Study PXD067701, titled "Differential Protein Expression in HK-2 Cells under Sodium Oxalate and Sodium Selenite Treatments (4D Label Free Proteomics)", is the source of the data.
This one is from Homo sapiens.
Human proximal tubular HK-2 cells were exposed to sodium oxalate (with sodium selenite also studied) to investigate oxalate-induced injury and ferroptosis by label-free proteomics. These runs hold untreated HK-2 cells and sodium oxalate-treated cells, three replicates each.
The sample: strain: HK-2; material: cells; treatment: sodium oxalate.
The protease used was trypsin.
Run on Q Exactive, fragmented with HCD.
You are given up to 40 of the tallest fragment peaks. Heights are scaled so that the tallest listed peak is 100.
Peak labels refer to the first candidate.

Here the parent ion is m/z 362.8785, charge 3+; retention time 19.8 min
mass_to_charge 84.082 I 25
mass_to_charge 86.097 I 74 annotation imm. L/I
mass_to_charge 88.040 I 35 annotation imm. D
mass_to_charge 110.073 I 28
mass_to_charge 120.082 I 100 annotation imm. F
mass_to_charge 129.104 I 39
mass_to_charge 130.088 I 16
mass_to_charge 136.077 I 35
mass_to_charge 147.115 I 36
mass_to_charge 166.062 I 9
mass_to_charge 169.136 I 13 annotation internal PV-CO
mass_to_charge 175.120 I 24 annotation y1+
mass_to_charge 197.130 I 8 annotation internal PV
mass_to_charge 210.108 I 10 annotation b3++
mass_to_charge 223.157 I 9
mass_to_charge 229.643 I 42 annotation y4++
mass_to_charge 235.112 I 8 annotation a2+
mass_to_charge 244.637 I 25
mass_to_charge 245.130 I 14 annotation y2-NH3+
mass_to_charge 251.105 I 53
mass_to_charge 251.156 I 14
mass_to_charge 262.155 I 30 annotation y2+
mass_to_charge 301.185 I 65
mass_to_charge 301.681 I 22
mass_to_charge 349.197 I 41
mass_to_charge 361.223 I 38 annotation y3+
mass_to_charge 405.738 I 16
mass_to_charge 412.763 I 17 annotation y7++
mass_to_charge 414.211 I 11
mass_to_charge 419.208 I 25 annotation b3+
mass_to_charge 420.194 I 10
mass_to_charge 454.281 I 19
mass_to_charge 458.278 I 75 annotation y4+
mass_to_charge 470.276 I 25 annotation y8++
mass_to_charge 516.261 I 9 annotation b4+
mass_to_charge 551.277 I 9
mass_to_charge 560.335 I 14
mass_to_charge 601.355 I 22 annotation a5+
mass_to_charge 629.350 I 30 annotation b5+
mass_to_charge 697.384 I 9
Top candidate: FDRPLPVSR [high, 99%]
Formula: C49H79N15O13; Precursor error: +14.2 ppm; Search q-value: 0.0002; Taxon: Homo sapiens; Order taken from the database: none